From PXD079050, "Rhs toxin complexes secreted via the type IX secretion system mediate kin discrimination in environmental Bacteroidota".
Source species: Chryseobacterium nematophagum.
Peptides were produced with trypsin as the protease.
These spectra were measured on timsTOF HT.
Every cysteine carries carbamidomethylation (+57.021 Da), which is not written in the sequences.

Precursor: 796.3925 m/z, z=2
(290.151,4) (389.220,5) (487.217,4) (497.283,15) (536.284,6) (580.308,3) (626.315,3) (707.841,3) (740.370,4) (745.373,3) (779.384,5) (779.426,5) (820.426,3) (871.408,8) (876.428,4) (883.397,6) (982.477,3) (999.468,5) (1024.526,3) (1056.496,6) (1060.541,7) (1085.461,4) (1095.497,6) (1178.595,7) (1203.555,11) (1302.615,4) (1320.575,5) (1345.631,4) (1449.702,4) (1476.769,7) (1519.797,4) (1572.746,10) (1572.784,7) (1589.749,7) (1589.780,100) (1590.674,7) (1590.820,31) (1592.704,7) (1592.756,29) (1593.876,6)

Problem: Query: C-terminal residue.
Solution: R, that is, arginine.

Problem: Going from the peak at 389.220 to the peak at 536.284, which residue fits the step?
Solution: The gap equals 147.064 and corresponds to phenylalanine (F), which has a residue mass of 147.068.

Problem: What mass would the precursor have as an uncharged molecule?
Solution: Neutral mass = 2 × (m/z − 1.00728) = 1590.770 Da.

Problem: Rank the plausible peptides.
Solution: AAFVFGQMNEPPGAR
Certainty: almost certain, 99%

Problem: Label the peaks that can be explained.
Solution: b3 (290.151); b4 (389.220); y5 (497.283); b5 (536.284); y6 (626.315); y7 (740.370); y8 (871.408); y9 (999.468); y10 (1056.496); b10 (1095.497); y11 (1203.555); y12 (1302.615); y13 (1449.702)

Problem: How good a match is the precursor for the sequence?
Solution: The calculated m/z equals 796.3879; accordingly, the error equals +5.7 ppm.